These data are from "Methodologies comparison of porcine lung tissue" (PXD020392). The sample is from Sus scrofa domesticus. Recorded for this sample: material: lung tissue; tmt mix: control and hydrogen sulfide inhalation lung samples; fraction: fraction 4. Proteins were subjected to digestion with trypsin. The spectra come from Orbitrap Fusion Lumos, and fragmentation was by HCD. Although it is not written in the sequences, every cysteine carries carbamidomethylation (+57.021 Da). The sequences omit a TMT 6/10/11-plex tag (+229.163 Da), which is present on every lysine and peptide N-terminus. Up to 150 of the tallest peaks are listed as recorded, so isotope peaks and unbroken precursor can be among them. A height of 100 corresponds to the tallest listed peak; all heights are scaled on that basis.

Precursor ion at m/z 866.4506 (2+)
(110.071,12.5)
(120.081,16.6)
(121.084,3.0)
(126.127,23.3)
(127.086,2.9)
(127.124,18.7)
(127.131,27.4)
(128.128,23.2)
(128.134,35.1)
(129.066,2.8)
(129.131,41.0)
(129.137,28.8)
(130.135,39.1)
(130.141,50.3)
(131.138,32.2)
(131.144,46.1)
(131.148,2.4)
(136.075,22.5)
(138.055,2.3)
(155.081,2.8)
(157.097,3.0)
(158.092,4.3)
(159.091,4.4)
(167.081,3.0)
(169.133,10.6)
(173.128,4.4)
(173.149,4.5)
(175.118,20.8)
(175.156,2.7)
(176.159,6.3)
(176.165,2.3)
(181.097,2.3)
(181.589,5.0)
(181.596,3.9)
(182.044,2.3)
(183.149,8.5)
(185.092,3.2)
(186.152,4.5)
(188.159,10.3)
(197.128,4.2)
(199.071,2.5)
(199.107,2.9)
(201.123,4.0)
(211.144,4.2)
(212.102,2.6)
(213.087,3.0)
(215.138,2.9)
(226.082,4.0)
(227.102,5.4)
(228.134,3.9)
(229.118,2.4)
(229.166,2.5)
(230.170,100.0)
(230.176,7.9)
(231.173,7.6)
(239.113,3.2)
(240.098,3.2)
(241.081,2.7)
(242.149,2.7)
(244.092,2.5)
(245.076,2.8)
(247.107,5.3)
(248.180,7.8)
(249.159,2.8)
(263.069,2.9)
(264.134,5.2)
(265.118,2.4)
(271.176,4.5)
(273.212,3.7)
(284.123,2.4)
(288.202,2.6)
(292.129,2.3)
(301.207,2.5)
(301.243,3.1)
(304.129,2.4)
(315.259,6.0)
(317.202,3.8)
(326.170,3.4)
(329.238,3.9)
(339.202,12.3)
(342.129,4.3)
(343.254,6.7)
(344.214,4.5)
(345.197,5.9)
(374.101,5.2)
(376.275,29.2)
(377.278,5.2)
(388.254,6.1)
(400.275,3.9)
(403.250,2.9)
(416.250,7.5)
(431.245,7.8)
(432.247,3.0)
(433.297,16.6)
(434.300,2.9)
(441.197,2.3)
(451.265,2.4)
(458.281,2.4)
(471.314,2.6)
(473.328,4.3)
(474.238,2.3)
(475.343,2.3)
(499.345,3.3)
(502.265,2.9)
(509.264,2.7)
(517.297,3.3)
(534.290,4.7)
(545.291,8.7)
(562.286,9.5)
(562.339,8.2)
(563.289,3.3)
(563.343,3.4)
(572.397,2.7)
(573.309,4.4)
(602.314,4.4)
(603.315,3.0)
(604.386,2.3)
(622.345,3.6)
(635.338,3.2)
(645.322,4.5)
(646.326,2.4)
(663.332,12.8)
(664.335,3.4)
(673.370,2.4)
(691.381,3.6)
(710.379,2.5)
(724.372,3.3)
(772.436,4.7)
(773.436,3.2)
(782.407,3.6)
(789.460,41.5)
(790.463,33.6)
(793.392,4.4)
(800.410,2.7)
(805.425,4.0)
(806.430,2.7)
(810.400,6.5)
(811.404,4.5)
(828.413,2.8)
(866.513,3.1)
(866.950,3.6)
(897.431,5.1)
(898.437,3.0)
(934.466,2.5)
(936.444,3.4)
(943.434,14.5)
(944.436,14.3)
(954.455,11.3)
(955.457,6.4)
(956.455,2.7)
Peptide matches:
#1 WEGPEDPLQYLR, probability 0.99
Monoisotopic mass: 1730.8831 Da
Precursor mass error: +2.1 ppm
Share of listed intensity explained: 59%
Cleavages seen: 8 of 11
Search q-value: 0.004
Neutral mass: 1730.887 Da
Residues whose order the peaks leave open: P4-E5, P7-Q9
Annotated peaks: 175.118 = y1 | 288.202 = y2 | 451.265 = y3 | 789.460 = y6 | 416.250 = b1 | 545.291 = b2 | 602.314 = b3 | 828.413 = b5 | 943.434 = b6 | 158.092 = y1-NH3 | 271.176 = y2-NH3 | 772.436 = y6-NH3 | 810.400 = b5-H2O | 388.254 = a1 | 517.297 = a2 | 800.410 = a5 | 284.123 = internal-EGP | 326.170 = internal-DPL | 339.202 = internal-PLQ | 342.129 = internal-PED | 502.265 = internal-PLQY | 136.075 = imm Y | 159.091 = imm W | 230.170 = cleaved tag | 126.127 = reporter ion | 127.124 = reporter ion | 127.131 = reporter ion | 128.128 = reporter ion | 128.134 = reporter ion | 129.131 = reporter ion | 129.137 = reporter ion | 130.135 = reporter ion | 130.141 = reporter ion | 131.138 = reporter ion | 131.144 = reporter ion | 131.148 = reporter ion | 231.173 = cleaved tag iso1 | 603.315 = b3 iso1 | 773.436 = y6-NH3 iso1 | 790.463 = y6 iso1 | 811.404 = b5-H2O iso1 | 944.436 = b6 iso1